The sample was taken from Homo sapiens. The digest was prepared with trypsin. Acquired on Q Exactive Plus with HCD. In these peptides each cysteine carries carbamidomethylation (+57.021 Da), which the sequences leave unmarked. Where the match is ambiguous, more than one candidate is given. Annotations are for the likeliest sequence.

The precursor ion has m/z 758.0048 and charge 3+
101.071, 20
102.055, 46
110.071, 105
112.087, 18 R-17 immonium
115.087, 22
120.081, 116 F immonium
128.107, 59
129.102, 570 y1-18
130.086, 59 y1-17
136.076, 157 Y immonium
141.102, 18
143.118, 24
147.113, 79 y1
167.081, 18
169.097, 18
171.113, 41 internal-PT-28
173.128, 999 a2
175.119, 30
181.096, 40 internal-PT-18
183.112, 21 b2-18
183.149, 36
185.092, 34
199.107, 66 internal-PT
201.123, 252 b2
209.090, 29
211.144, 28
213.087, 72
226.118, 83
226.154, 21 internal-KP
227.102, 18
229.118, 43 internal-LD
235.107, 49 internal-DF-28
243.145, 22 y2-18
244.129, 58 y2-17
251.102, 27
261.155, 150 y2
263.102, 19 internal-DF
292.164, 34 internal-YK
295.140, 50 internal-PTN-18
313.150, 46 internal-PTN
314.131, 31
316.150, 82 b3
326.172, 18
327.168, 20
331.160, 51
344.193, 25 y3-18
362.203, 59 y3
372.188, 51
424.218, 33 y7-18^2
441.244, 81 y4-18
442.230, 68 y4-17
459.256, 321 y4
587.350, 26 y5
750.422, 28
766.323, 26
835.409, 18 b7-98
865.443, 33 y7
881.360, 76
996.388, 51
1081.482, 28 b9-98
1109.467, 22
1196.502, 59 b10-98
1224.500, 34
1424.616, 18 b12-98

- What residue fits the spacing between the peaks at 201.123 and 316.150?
  The gap comes to 115.027. The residue that fits is aspartate (D), residue mass 115.027.

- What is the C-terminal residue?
  Lysine (K)

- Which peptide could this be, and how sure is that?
  SLDFFRS[+79.9663]MDDIDYKPTNK
Reliability: 0.99
Close rivals: nothing close

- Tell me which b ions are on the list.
  b2 and b3.

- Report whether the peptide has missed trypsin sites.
  Count: 1. Location: after R6.

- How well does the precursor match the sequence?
  Using the theoretical m/z of 758.0046, one obtains an error of +0.3 ppm.